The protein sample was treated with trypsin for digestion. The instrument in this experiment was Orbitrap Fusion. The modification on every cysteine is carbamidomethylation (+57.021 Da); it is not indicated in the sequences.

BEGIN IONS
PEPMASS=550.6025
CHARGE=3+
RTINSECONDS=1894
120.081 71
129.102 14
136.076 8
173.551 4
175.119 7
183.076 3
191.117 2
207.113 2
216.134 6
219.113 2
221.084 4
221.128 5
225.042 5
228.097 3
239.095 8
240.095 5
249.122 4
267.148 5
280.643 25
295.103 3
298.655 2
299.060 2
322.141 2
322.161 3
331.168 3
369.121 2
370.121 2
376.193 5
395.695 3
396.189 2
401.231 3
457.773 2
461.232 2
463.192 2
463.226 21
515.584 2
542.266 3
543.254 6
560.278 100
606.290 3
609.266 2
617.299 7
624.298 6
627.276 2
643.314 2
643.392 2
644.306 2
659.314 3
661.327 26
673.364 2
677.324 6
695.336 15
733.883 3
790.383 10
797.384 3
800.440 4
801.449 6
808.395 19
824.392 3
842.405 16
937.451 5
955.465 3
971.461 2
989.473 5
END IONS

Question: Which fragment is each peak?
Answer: immonium F 120.081 | immonium Y 136.076 | y1 175.119 | int AF-CO 191.117 | b2 216.134 | int AF 219.113 | int FT-CO 221.128 | int FT 249.122 | y5^2 280.643 | int SYA 322.141 | y6-H2O^2 322.161 | y6^2 331.168 | y3 376.193 | y7-H2O^2 395.695 | y7-NH3^2 396.189 | b5 461.232 | y4 463.226 | y5-H2O 542.266 | y5-NH3 543.254 | y5 560.278 | b6-H2O 606.290 | b6 624.298 | y6-H2O 643.314 | y6-NH3 644.306 | y6 661.327 | b7-H2O 677.324 | b7 695.336 | y7-H2O 790.383 | y7 808.395 | b8-H2O 824.392 | b8 842.405 | y8-H2O 937.451 | y8 955.465 | b9-H2O 971.461 | b9 989.473

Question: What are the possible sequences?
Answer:
#1 SKGTSYAFFTPSNSR | 0.98

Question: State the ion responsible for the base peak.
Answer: What appears at m/z 560.278 is y5, namely the last 5 residues (PSNSR), charge 1+.

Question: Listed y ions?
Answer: y1, y3, y4, y5, y6, y7 and y8.